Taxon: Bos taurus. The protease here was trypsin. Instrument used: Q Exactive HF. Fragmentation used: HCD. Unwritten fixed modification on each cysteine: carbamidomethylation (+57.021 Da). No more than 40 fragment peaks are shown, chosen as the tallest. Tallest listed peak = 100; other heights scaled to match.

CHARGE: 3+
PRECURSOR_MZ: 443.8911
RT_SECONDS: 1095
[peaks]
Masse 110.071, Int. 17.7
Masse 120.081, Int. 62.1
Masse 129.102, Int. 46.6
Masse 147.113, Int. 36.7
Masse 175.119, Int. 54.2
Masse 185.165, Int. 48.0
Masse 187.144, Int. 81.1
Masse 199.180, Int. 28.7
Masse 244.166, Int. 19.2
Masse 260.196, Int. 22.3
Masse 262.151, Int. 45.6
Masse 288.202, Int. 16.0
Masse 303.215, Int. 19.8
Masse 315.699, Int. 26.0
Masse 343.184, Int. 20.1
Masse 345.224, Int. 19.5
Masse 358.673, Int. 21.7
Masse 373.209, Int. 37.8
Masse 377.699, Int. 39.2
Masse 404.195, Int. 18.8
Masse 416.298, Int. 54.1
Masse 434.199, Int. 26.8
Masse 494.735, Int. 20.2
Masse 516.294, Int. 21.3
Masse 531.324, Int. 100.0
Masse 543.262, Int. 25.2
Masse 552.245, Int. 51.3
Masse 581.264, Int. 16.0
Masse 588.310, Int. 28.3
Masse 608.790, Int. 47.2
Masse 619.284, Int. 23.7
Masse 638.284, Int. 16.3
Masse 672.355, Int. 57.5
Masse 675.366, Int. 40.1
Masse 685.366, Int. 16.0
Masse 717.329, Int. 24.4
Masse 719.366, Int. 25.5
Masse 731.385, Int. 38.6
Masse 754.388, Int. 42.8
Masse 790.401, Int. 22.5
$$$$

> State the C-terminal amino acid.
It is arginine (R).

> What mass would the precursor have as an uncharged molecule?
1328.651 Da, found by subtracting 1.00728 from the m/z and multiplying the difference by 3.

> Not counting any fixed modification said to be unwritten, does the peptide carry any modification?
Modifications to report: none.

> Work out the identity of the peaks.
175.119 -> y1 +R; 345.224 -> y3 +AV; 717.329 -> y6 +PCD; 494.735 -> y8^2+ +RD; 552.245 -> y9^2+ +D; 608.790 -> y10^2+ +L; 199.180 -> a2

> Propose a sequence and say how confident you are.
LLDRDPCDAVR
Match confidence: 99%
Other contenders: none found

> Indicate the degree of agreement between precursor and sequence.
m/z calculated: 443.8908. Resulting error: +0.6 ppm.

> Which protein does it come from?
Hsp70-binding protein 1 (HSPBP1, Q2KJ77), residues 193 to 203.